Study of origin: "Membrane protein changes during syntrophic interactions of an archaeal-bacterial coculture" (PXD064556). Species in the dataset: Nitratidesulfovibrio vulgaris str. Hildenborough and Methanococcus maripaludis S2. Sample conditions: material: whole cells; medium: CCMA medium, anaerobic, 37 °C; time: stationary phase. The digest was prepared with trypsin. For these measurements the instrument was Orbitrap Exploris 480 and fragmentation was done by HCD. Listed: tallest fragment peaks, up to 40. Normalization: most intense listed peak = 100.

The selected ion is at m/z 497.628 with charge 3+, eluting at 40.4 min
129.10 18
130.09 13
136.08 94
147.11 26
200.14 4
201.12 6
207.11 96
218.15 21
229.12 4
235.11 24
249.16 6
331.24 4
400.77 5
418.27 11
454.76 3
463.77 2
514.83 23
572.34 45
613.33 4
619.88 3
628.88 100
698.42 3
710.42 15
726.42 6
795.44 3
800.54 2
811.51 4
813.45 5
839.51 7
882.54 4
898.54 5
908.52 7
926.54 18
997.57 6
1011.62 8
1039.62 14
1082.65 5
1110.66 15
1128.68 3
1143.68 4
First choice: AYLDIDRIISLAK
Probability correct: 0.99
Mods: none | Formula: C68H115N17O20 | Monoisotopic mass: 1489.8504 Da | Share of listed intensity explained: 82% | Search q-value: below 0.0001 | Protein match: Pyruvate carboxylase (DVU_1834, Q72B06) | Protein's organism: Nitratidesulfovibrio vulgaris | Observed mass: 1489.862 Da | Residues the ladder does not order: I5-D6, R7-I9
Fragment assignments:
129.10 18 "y(1)-H2O"
130.09 13 "y(1)-NH3"
136.08 94 "imm. Y"
147.11 26 "y(1)"
200.14 4 "y(2)-H2O"
201.12 6 "y(2)-NH3"
207.11 96 "a(2)"
218.15 21 "y(2)"
229.12 4 "int LD"
235.11 24 "b(2)"
249.16 6 "n/a"
331.24 4 "y(3)"
400.77 5 "y(7)²⁺"
418.27 11 "y(4)"
454.76 3 "n/a"
463.77 2 "n/a"
514.83 23 "y(9)²⁺"
572.34 45 "y(10)²⁺"
613.33 4 "n/a"
619.88 3 "y(11)-H2O²⁺"
628.88 100 "y(11)²⁺"
698.42 3 "n/a"
710.42 15 "y(12)²⁺"
726.42 6 "n/a"
795.44 3 "n/a"
800.54 2 "y(7)"
811.51 4 "n/a"
813.45 5 "n/a"
839.51 7 "n/a"
882.54 4 "n/a"
898.54 5 "y(8)-NH3"
908.52 7 "n/a"
926.54 18 "n/a"
997.57 6 "n/a"
1011.62 8 "y(9)-NH3"
1039.62 14 "n/a"
1082.65 5 "n/a"
1110.66 15 "n/a"
1128.68 3 "n/a"
1143.68 4 "y(10)"